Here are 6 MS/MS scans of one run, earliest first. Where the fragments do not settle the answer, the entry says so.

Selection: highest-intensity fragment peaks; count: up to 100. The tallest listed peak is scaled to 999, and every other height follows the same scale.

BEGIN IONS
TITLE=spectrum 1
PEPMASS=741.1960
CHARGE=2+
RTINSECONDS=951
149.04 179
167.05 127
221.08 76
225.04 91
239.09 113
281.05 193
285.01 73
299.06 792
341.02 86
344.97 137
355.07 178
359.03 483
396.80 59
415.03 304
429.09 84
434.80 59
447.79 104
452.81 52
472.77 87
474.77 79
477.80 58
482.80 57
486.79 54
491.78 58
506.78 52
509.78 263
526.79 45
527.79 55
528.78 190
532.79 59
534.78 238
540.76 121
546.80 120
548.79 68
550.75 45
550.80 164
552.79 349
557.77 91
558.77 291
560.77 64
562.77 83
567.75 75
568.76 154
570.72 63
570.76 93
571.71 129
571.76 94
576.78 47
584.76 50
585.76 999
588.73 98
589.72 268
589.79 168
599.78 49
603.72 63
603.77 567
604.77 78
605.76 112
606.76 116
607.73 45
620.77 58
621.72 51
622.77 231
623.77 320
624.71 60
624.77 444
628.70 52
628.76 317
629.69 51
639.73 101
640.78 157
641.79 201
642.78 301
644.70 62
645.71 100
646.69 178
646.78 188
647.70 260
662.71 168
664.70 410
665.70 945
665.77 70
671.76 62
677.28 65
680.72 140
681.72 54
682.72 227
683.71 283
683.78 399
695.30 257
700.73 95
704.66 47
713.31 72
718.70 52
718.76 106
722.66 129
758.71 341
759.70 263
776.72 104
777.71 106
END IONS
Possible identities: unknown
Observed mass: 1480.377 Da

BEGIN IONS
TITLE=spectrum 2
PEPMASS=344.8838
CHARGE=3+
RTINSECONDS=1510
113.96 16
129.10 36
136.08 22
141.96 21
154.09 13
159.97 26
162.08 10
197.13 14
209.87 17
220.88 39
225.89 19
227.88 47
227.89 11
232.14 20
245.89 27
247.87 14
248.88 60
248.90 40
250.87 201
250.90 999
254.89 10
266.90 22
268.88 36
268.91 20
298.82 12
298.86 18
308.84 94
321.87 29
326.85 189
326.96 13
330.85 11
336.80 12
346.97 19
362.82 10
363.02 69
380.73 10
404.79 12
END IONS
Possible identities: not identified
Observed mass: 1031.630 Da

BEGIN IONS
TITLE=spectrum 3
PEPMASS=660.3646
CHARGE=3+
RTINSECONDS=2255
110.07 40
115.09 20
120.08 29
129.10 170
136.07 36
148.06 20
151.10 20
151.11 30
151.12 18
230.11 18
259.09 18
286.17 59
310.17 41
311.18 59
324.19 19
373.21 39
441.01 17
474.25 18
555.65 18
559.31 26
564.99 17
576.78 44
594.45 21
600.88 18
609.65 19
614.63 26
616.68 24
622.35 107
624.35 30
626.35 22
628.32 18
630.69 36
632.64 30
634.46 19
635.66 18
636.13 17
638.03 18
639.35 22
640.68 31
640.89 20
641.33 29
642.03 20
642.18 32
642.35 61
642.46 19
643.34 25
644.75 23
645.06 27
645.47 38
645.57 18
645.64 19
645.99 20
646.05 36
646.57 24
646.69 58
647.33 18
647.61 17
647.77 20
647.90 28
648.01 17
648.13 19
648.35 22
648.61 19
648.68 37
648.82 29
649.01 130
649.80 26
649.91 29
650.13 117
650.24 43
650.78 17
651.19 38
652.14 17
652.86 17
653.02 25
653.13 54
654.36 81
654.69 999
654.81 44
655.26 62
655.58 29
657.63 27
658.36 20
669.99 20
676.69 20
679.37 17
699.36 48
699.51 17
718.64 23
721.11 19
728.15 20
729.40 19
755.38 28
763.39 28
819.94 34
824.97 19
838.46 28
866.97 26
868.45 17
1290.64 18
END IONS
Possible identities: not identified
Observed mass: 1978.072 Da

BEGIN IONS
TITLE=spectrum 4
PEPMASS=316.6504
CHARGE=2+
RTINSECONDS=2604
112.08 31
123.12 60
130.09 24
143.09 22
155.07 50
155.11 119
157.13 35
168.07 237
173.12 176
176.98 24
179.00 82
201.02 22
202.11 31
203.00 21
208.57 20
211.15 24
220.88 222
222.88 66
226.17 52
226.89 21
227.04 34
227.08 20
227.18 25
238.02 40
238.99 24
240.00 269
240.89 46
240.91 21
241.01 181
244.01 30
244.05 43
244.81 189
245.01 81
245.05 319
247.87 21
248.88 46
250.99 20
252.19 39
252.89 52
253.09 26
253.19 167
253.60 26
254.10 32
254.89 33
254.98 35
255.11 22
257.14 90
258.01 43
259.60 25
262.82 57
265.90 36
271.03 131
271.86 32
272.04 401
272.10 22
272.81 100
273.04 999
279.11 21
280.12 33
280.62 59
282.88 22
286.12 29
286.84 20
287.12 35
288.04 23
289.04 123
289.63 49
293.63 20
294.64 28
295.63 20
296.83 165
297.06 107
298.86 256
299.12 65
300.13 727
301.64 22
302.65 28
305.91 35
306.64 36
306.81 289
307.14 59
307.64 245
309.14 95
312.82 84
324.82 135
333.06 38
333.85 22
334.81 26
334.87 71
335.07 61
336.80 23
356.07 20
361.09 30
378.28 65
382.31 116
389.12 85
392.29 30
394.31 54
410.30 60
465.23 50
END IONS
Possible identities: no peptide assigned
Observed mass: 631.286 Da

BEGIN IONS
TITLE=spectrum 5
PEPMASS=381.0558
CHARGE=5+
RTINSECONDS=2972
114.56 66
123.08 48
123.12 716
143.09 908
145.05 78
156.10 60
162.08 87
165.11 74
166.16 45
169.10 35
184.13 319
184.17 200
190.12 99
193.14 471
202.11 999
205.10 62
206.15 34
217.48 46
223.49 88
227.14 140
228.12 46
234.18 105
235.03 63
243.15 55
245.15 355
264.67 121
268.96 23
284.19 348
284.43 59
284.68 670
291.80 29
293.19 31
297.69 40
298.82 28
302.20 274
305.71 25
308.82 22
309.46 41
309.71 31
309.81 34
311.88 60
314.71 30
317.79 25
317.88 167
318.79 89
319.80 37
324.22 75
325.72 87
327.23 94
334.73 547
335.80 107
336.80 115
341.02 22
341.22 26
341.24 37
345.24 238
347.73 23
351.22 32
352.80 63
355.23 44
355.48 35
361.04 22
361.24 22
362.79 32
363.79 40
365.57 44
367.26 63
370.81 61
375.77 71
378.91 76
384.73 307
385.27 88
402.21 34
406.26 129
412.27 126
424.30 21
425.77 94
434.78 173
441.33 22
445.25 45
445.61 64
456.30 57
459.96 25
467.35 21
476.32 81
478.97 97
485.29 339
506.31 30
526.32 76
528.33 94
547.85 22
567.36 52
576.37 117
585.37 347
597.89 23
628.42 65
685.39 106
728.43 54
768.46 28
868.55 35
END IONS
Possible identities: no peptide assigned
Observed mass: 1900.243 Da

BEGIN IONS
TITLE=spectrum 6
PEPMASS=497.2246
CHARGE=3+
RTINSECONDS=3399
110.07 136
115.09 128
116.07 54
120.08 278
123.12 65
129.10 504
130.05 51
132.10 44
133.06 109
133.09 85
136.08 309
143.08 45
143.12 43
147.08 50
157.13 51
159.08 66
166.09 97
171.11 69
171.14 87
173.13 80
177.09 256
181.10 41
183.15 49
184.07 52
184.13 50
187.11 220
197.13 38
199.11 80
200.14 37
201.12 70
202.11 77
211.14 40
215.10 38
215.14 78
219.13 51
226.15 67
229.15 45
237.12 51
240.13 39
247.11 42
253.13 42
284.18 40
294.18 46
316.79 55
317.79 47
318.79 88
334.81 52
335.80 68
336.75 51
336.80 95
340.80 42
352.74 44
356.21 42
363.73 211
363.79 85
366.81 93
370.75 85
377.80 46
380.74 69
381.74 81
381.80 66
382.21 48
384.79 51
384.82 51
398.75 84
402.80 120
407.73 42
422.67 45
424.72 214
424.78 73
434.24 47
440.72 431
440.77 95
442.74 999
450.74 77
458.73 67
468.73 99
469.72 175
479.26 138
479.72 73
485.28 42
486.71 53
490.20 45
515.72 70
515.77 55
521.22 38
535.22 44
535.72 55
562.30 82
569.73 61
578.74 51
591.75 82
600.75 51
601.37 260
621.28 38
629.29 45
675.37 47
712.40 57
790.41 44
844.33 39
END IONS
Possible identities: no peptide assigned
Observed mass: 1488.652 Da

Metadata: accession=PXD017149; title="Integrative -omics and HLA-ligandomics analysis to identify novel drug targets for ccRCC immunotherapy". Source organism: Homo sapiens. HLA ligandomics of clear cell renal cell carcinoma tumors, paired non-tumor kidney tissue and benign tissues was used to find tumor-exclusive HLA-presented peptides. These were intersected with ccRCC-enriched pathway genes from transcriptomics to propose immunotherapy targets. HLA class I (W6/32) and class II (Tü39, L243) peptide complexes immunoaffinity purified from tissue; peptides analysed by reversed-phase nanoLC-MS/MS on LTQ Orbitrap, five technical replicates per sample; Proteome Discoverer search, unspecific cleavage, 5% FDR. Recorded for this sample: material: tumor tissue; clinical group: clear cell renal cell carcinoma; extract: HLA class II peptides (Tü39 and L243 immunoprecipitation). Protease treatment was omitted before the peptides were measured. Spectra were acquired by HCD fragmentation; the instrument was LTQ Orbitrap.